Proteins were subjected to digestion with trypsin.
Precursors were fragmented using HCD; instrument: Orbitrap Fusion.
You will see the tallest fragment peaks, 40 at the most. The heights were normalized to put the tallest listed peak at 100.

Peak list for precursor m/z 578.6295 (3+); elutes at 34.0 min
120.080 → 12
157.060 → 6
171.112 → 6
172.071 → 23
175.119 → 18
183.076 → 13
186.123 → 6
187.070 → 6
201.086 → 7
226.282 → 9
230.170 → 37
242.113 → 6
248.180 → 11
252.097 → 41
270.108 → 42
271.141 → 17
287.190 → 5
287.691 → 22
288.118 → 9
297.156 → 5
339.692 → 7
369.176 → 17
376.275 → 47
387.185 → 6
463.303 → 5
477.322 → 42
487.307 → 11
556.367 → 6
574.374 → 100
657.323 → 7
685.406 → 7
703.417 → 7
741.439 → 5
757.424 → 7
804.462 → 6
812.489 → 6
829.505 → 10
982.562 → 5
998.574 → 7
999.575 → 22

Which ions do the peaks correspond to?
171.11 = int VA | 172.07 = int GN | 183.08 = b2-18 | 187.07 = int AD | 201.09 = b2 | 230.17 = cleaved tag | 270.11 = b3-18 | 271.14 = int VGN | 287.69 = y3(2+) | 288.12 = b3 | 369.18 = b4-18 | 376.28 = y1 | 387.19 = b4 | 477.32 = y2 | 556.37 = y3-18 | 574.37 = y3 | 657.32 = b7 | 685.41 = y4-18 | 703.42 = y4 | 804.46 = y5

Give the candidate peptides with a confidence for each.
  [Acetyl]-ASSVGNVADSTEPTK[TMT6plex] (0.99)

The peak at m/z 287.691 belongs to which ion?
That peak, m/z 287.691, is y3(2+): the last 3 residues (PTK), charge 2+.

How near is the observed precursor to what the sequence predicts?
Error in ppm: -0.9 (calculated m/z 578.6300).

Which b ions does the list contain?
b2, b3, b4 and b7.

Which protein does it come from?
UDP-N-acetylglucosamine--peptide N-acetylglucosaminyltransferase 110 kDa subunit (OGT, O15294), residues 2 to 16.